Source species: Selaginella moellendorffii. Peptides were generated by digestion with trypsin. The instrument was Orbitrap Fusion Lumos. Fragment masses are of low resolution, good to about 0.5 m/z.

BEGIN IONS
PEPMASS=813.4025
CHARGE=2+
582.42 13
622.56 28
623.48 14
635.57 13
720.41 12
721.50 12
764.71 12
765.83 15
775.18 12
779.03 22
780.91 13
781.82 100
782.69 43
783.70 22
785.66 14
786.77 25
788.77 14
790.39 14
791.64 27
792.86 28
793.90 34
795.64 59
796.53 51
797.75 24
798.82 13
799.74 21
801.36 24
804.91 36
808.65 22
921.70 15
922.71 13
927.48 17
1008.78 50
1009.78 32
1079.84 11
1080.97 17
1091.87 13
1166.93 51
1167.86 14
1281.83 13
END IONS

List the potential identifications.
1. EGTTASASISVSSVSSR [99%]

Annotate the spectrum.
{"622.56": "y6", "623.48": "y6 isotope", "721.50": "y7", "791.64": "y8-NH3", "808.65": "y8", "921.70": "y9", "1008.78": "y10", "1009.78": "y10 isotope", "1079.84": "y11", "1091.87": "b12", "1166.93": "y12", "1167.86": "y12 isotope"}

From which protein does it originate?
Ribosomal protein L37 (SELMODRAFT_134686, D8QZS4), residues 80 to 96.